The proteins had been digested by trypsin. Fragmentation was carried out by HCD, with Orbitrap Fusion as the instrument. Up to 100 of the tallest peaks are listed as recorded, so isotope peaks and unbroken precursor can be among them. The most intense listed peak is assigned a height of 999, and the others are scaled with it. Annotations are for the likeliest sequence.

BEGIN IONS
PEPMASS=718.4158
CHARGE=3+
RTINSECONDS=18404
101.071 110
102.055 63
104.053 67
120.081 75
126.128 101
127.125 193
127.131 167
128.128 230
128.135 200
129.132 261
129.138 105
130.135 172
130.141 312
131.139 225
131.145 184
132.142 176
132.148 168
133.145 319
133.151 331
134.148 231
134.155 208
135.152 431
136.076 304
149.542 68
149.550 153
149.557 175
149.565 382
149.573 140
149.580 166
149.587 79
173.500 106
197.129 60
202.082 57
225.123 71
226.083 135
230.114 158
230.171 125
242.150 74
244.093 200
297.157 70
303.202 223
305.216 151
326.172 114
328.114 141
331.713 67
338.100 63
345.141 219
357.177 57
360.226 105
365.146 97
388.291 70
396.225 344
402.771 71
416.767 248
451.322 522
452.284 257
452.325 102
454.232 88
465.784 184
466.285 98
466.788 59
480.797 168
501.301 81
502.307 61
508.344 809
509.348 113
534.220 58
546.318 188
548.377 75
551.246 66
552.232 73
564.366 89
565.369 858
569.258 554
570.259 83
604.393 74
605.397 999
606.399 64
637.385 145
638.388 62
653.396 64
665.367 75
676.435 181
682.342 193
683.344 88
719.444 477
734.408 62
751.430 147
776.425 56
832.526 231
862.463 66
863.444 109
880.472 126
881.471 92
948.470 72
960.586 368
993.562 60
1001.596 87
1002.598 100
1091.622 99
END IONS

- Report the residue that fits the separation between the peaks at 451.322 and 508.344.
  The residue matching the gap of 57.022 is glycine (G), residue mass 57.021.

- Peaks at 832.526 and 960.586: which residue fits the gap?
  Subtraction gives 128.060, which matches the residue mass of glutamine (Q) (128.059).

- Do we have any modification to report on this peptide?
  Yes; a TMTpro tag on the N-terminus and a TMTpro tag on K15.

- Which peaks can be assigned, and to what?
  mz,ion
101.071,imm(Q)
104.053,imm(M)
120.081,imm(F)
126.128,tag reporter
127.125,tag reporter
127.131,tag reporter
128.128,tag reporter
128.135,tag reporter
129.132,tag reporter
129.138,tag reporter
130.135,tag reporter
130.141,tag reporter
131.139,tag reporter
131.145,tag reporter
132.142,tag reporter
132.148,tag reporter
133.145,tag reporter
133.151,tag reporter
134.148,tag reporter
134.155,tag reporter
135.152,tag reporter
297.157,AAPG internal
303.202,y3++
305.216,cleaved tag
345.141,SDAA internal
396.225,PGLQ internal
451.322,y1+
452.284,b1+
452.325,y1+ M+1
508.344,y2+
509.348,y2+ M+1
565.369,b2+
605.397,y3+
606.399,y3+ M+1
676.435,y4+
832.526,b5+
960.586,b6+
1091.622,b7+

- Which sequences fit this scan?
  [TMTpro]-FIPGLQMLSDAAPGK[TMTpro]
Probability correct: 0.99
Lower-ranked matches: none

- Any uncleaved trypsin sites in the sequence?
  Missed cleavages: none.

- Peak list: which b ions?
  b1, b2, b5, b6 and b7.

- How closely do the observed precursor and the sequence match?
  Error in ppm: +2.1 (calculated m/z 718.4143).

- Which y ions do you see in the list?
  y1, y2, y3 and y4.